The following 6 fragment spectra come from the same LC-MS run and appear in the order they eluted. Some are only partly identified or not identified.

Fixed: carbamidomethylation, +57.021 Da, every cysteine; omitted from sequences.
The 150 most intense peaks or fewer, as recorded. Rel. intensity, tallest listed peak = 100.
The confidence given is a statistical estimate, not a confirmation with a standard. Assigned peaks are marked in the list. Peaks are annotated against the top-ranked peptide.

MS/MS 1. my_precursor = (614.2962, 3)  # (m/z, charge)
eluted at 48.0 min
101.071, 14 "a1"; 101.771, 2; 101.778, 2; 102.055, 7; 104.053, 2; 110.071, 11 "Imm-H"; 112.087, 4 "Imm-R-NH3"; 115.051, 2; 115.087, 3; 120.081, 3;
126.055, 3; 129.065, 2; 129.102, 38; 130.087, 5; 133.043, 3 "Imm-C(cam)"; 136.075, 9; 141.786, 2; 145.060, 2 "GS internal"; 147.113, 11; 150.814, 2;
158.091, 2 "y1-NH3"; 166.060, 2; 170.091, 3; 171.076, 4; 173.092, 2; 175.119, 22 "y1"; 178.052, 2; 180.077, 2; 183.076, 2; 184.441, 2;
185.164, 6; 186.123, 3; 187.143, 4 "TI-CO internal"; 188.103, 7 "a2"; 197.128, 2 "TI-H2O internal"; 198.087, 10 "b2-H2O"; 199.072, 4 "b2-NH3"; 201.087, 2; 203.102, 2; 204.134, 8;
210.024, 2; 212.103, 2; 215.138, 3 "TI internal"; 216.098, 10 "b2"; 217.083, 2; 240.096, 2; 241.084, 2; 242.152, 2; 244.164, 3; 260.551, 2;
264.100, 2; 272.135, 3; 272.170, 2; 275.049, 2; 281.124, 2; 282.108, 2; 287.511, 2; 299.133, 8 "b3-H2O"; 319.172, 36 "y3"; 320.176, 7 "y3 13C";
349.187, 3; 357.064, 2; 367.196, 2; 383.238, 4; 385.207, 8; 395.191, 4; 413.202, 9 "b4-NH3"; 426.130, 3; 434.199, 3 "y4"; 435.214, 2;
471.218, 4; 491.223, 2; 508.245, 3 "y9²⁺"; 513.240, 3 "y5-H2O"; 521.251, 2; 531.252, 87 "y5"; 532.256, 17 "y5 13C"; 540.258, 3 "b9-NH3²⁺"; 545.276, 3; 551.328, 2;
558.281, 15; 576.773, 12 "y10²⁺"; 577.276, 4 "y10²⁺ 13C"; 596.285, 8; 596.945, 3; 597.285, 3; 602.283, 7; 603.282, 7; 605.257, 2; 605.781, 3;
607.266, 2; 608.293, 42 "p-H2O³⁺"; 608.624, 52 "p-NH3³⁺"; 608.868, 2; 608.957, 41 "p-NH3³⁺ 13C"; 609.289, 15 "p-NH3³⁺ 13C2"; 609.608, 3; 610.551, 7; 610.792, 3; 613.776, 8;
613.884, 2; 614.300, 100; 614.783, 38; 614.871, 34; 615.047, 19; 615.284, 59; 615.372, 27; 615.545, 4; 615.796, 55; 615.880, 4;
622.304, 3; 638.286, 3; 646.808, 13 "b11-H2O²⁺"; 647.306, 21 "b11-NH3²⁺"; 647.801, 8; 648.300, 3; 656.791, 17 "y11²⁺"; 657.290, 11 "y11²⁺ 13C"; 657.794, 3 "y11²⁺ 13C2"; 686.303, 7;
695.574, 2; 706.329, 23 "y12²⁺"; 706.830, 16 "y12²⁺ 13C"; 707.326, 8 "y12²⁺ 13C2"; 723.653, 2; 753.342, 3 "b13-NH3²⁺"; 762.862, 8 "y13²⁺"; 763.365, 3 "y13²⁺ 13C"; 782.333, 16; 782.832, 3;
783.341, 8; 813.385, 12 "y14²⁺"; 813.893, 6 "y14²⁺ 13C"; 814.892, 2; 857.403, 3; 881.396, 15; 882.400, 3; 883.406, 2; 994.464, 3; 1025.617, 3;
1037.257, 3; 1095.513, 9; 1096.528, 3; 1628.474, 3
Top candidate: QSTIVCHNRVDPN(deam)GSR, confident, 99%

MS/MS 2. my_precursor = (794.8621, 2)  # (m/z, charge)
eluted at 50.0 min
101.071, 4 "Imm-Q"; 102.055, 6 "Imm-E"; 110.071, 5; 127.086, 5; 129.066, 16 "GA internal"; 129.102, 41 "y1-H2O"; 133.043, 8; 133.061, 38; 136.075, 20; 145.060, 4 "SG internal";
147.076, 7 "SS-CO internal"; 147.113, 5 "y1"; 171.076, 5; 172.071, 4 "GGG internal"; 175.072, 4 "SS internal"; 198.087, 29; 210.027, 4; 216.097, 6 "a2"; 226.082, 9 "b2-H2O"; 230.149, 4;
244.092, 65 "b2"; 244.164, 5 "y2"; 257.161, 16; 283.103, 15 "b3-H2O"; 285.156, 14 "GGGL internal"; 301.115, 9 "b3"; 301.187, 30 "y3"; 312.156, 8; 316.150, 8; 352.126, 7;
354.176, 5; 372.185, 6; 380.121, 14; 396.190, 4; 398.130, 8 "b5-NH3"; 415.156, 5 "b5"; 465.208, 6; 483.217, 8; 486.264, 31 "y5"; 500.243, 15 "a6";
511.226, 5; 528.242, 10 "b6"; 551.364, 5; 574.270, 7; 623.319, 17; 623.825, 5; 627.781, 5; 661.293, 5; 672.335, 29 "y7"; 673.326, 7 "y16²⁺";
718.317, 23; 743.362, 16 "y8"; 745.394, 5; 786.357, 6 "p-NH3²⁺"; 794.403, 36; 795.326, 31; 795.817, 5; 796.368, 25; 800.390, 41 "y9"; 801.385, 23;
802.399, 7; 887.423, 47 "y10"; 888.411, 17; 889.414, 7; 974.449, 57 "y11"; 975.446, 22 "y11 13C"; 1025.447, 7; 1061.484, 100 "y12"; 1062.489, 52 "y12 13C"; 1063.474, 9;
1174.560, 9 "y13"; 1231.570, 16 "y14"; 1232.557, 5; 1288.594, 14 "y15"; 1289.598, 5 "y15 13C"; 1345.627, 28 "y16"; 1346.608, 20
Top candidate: N(deam)QGGGLSSSGAGEGQGPK, possible, 50%; else NQ(deam)GGGLSSSGAGEGQGPK, possible, 45%
The fragments leave the site open.

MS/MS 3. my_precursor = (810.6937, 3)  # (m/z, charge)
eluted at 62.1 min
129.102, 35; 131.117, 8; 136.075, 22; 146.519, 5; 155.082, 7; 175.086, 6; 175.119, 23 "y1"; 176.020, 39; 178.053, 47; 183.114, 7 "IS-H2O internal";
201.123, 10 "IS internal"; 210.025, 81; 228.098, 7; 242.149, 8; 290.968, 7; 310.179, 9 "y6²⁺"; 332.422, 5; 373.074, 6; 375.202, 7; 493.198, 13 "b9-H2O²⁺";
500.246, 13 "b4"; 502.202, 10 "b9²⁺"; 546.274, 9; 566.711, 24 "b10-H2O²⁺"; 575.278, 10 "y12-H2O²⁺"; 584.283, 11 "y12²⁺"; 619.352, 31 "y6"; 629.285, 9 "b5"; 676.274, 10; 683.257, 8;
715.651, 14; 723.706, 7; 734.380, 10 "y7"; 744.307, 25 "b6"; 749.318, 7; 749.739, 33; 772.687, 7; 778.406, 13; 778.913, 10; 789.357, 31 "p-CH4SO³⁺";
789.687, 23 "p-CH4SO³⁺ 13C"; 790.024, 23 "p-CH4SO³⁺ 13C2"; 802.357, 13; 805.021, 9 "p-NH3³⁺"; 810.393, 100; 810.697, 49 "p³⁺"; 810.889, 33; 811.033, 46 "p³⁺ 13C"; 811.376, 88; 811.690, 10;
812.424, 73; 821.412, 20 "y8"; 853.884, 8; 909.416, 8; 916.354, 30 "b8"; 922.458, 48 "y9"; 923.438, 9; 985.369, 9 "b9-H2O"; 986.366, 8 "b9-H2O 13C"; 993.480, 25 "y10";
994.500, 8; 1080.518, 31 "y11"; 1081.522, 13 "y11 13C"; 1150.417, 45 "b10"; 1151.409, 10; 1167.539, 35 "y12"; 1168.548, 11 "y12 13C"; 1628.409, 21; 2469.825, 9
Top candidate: RDDIEDGDSM(ox)ISSATSDTGSAKR, confident, 99%

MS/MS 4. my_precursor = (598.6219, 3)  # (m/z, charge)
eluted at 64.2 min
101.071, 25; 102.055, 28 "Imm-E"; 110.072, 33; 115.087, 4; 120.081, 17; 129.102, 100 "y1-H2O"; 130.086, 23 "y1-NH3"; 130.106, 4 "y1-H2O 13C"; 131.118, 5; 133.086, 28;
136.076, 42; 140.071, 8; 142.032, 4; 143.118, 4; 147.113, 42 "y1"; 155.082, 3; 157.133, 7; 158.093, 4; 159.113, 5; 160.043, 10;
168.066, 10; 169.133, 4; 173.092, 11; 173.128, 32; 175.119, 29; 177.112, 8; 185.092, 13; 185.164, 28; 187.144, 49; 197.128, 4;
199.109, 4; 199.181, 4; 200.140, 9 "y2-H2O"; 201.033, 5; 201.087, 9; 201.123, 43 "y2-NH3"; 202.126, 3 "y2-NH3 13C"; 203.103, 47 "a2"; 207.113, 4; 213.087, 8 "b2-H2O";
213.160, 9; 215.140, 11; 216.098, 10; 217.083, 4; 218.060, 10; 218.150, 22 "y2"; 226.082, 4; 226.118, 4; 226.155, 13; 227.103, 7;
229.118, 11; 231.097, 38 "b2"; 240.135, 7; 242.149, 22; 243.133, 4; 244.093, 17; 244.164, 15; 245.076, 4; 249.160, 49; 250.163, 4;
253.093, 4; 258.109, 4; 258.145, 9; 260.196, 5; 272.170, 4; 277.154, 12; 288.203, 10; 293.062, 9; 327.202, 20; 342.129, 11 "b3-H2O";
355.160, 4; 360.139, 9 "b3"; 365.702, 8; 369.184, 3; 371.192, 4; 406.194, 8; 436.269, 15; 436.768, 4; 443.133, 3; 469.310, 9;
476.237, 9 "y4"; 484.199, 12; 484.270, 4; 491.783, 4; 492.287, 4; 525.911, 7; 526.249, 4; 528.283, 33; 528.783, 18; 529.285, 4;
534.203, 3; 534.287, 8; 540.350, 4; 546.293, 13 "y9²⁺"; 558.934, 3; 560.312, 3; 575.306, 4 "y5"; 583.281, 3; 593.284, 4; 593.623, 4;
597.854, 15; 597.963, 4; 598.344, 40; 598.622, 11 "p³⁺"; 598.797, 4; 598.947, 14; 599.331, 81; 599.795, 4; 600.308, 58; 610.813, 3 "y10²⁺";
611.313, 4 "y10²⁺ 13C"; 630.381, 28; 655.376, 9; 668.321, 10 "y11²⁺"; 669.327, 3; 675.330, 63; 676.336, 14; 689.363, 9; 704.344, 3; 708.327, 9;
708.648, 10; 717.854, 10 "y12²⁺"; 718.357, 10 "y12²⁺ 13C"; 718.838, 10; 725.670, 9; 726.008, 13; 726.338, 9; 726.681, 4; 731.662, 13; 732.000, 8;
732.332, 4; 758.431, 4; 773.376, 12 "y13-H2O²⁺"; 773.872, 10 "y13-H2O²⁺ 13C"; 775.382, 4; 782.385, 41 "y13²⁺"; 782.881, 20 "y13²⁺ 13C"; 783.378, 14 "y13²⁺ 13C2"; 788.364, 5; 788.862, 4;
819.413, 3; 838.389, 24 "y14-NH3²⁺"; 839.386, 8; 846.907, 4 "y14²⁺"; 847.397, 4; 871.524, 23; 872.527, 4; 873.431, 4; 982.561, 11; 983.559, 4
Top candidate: TEEVDEEKKMVEEAK, confident, 99%

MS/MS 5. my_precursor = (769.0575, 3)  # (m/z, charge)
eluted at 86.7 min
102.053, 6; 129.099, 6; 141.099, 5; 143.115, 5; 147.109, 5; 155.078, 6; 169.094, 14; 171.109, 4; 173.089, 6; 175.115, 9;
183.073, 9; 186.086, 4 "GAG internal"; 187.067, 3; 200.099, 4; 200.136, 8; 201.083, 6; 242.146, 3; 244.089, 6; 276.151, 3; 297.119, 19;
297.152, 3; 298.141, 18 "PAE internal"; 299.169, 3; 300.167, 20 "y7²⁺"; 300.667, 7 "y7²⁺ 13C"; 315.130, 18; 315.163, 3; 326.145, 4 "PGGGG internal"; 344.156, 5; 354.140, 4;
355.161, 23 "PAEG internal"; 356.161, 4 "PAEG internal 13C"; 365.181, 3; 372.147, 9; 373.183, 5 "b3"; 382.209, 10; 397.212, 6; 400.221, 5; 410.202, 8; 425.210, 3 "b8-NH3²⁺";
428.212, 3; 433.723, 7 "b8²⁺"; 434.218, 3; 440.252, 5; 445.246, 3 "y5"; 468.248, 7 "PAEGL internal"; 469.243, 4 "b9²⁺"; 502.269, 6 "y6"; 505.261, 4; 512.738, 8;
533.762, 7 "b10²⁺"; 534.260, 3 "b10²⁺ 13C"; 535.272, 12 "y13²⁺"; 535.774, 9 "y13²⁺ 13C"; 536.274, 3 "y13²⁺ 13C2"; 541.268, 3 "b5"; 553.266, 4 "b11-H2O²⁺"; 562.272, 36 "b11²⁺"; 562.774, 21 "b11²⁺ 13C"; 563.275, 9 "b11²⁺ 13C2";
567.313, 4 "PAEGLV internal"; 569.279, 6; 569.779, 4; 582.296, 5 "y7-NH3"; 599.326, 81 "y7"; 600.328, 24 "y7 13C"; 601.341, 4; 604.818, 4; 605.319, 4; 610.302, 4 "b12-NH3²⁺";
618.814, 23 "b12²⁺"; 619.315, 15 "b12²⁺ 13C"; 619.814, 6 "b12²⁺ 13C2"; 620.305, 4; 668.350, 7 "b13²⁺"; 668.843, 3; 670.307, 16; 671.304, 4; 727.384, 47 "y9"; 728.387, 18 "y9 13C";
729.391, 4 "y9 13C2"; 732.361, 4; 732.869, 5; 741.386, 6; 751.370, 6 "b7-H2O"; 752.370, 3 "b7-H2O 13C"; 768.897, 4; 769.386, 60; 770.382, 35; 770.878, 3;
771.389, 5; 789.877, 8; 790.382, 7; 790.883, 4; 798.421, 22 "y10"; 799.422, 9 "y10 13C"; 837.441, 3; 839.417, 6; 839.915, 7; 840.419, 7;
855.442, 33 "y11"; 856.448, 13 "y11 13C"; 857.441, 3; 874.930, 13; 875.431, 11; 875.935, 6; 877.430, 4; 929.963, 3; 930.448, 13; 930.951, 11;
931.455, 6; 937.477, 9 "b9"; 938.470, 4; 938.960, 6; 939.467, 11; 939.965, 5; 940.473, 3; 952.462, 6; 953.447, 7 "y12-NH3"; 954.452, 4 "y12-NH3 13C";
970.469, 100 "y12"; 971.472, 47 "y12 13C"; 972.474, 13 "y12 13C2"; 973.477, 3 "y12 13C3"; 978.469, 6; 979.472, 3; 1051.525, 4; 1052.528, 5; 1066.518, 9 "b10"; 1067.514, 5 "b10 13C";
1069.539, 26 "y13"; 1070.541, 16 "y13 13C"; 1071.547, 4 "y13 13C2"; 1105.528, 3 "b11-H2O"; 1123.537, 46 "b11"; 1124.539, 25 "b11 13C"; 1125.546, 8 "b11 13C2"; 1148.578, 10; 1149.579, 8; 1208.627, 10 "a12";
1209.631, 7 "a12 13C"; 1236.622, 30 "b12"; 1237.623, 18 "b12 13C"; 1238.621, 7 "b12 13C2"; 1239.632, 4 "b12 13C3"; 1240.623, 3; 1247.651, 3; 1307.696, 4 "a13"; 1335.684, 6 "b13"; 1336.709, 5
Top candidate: ESRPAEVPAEGLVN(deam)GAGAPGGGGVR, confident, 99%

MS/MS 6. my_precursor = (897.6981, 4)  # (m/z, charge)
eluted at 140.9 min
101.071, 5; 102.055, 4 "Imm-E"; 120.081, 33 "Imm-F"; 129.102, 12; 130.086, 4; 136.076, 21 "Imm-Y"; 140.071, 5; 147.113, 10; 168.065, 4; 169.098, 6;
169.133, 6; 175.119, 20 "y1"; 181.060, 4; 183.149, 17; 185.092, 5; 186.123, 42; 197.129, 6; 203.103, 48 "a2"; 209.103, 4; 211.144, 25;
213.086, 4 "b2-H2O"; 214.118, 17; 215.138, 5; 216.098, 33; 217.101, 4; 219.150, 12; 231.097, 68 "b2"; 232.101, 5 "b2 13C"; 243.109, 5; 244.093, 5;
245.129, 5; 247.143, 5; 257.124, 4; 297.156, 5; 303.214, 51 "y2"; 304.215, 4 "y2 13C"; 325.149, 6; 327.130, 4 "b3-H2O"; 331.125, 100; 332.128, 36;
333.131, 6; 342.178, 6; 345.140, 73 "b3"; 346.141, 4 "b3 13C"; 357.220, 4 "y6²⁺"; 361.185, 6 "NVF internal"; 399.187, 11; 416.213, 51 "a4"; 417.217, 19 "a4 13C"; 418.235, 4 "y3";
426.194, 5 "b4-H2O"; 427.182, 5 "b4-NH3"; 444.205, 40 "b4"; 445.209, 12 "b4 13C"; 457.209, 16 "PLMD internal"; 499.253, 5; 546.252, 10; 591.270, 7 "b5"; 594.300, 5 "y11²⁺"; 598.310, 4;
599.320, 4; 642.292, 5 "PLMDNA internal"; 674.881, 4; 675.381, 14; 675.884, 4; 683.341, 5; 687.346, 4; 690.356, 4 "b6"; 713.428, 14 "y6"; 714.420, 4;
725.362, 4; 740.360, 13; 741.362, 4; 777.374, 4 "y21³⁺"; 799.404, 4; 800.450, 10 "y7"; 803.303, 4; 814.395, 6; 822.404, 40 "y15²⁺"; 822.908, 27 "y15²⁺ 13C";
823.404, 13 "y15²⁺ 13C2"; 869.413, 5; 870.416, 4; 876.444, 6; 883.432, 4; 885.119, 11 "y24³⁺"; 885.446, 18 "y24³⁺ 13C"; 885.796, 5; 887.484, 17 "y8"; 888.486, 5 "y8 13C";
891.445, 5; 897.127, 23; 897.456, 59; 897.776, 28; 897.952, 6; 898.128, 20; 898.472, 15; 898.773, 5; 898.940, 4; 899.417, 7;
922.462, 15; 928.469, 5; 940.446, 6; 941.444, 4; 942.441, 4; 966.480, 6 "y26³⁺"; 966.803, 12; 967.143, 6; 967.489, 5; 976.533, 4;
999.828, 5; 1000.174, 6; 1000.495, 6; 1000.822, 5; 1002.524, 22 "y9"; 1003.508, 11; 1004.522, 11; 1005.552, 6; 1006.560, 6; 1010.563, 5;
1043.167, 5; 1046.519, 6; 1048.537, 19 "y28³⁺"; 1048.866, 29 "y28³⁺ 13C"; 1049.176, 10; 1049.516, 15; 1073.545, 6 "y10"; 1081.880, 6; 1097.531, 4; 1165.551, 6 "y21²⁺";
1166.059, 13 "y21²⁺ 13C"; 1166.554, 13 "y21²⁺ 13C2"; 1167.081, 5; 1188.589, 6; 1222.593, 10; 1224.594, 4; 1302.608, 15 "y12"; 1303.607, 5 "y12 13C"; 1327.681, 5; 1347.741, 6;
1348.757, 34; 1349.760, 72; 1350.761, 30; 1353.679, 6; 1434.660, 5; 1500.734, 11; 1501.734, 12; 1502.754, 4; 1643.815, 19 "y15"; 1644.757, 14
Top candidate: TENVFVDEPLIHATTYIPLMDNADSSPVVDKR isolated at M+1, probable, 90%

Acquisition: The sample was obtained from Homo sapiens. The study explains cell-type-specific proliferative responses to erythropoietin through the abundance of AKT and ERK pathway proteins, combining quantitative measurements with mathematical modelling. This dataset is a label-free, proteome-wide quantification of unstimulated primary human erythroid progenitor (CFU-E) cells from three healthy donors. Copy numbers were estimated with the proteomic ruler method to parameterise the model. Experimental condition: strain: primary erythroid progenitor (CFU-E) cells; material: whole cell lysate; clinical group: healthy donor; treatment: unstimulated, growth factor deprived; method: label-free LC-MS/MS, Q Exactive. Cleaved with trypsin. Ions fragmented via HCD.